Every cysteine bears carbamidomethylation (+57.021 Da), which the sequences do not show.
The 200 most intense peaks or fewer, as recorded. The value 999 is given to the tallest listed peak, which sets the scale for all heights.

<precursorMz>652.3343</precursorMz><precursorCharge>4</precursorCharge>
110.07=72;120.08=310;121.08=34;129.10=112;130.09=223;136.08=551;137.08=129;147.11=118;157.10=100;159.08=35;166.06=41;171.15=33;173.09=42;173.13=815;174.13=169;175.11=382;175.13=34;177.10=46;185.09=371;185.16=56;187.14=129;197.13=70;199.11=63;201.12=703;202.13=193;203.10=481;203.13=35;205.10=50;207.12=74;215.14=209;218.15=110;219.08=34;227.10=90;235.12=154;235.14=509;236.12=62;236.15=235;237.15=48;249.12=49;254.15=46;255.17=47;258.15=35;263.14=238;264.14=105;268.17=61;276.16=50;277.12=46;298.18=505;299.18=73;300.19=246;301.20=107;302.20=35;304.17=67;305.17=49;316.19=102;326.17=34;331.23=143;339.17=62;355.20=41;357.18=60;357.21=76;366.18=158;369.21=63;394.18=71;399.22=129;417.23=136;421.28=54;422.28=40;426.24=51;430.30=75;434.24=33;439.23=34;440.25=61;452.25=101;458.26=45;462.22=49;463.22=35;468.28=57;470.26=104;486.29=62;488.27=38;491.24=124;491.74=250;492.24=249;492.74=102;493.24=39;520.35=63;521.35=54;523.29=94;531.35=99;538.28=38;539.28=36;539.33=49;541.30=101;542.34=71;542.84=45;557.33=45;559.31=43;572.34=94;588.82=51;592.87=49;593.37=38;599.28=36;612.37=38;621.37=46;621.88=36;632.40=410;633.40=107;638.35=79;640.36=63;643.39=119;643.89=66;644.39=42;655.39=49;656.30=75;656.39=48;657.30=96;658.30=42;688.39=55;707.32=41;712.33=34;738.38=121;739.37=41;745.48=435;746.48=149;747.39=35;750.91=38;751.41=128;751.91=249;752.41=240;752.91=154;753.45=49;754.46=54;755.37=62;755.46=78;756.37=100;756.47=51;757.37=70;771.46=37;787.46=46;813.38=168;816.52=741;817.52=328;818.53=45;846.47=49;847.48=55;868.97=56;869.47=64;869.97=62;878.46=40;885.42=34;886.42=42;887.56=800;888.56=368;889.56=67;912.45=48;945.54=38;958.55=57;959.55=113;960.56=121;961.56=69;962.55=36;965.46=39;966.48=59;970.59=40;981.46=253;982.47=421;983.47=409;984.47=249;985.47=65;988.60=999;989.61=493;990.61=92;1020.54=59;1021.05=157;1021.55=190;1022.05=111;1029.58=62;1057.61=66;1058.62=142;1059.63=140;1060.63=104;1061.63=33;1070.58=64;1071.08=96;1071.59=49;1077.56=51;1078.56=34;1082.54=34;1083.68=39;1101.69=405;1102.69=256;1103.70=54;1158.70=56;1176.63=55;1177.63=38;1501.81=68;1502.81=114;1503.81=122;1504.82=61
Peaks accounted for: 147.11 y1 +K | 572.34 y5 | 1077.56 y9 | 1176.63 y10 +V | 588.82 y10^2 | 638.35 y11^2 +V | 747.39 y13^2 +SM | 215.14 b2 +LT | 439.23 b4 +HS | 738.38 b7 +VEA | 426.24 b8^2 +I | 966.48 b9 +D | 129.10 y1-H2O | 130.09 y1-NH3 | 258.15 y2-NH3 | 458.26 y4-NH3 | 197.13 b2-H2O | 417.23 b8-H2O^2 | 756.37 b14-H2O^2 | 187.14 a2 | 110.07 immonium H | 120.08 immonium F | 121.08 immonium F+i | 739.37 b7+i | 1078.56 y9+i | 1177.63 y10+i
Match: LTHSVEAIDFSMVVDDFKPSIQK
ID confidence: 0.90
PTMs: none
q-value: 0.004
Precursor neutral mass: 2605.308 Da

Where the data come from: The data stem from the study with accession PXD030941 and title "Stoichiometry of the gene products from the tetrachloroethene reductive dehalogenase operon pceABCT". Sample source (organism): Dehalobacter restrictus. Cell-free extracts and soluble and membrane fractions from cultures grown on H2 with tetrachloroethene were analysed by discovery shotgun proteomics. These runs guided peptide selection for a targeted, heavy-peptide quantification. Digestion of the proteins employed trypsin. Measured on Orbitrap Exploris 480 (HCD).